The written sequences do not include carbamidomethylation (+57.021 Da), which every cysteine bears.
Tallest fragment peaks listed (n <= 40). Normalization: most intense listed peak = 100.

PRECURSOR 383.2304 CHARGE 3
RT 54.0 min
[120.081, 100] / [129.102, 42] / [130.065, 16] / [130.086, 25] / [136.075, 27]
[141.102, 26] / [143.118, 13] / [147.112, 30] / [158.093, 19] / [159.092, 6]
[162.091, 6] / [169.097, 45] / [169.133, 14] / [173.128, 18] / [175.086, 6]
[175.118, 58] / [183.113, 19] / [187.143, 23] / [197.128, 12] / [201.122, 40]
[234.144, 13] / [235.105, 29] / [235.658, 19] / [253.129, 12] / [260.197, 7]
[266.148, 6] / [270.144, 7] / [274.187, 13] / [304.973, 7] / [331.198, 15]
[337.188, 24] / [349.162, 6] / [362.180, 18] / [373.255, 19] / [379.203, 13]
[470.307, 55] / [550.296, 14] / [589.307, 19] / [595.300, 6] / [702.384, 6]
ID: EVPAPALPVVR
P(correct): 90%
Modified residues: none | Elemental formula: C53H90N14O14 | Calculated mass: 1146.6761 Da | Intensity explained: 30% | Bond coverage: 4 of 10 | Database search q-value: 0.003 | Species: Mus musculus
Peak annotations:
y1-NH3	158.093
y1	175.118
a2	201.122
y4(2+)	235.658
internal PAP	266.148
y2	274.187
internal PAPA	337.188
y3	373.255
y4	470.307

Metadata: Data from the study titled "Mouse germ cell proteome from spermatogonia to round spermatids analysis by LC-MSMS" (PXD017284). Sample species: Mus musculus. Conditions of this sample: material: male germ cells; fraction: fraction 3. Proteolytic enzyme: trypsin. Instrument: Q Exactive HF, HCD.